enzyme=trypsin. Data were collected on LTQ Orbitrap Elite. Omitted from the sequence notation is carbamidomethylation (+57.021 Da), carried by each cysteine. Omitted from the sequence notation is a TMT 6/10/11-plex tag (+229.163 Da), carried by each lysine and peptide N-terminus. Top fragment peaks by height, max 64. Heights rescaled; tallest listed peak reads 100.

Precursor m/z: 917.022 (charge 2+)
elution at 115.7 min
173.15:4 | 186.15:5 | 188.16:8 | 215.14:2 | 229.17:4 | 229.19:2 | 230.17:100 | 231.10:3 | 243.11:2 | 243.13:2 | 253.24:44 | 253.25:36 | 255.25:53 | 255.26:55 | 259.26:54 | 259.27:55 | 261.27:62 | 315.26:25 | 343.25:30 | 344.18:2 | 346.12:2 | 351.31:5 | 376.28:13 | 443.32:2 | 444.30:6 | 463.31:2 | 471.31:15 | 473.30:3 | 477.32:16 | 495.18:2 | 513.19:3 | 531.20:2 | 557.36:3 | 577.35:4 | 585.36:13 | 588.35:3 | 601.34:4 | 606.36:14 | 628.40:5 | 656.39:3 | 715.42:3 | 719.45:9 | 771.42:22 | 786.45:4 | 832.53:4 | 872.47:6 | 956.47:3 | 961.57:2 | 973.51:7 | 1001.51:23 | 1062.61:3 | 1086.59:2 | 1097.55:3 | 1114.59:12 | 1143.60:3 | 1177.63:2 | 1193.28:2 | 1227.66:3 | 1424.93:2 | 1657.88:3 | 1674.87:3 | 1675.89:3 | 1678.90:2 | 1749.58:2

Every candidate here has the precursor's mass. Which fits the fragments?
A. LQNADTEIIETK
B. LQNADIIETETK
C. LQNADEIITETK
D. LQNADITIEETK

Answer: A
Totals of matched b and y ions: 14 for A, 11 for B, 11 for C and 11 for D.

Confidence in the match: high, 99%
Fragment annotation: [(230.17, "cleaved tag"), (315.26, "a1"), (343.25, "b1"), (344.18, "TEI internal"), (346.12, "DTE internal"), (376.28, "y1"), (443.32, "a2"), (471.31, "b2"), (477.32, "y2"), (557.36, "a3"), (585.36, "b3"), (588.35, "y3-H2O"), (606.36, "y3"), (628.40, "a4"), (656.39, "b4"), (719.45, "y4"), (771.42, "b5"), (832.53, "y5"), (872.47, "b6"), (961.57, "y6"), (973.51, "a7"), (1001.51, "b7"), (1114.59, "b8")]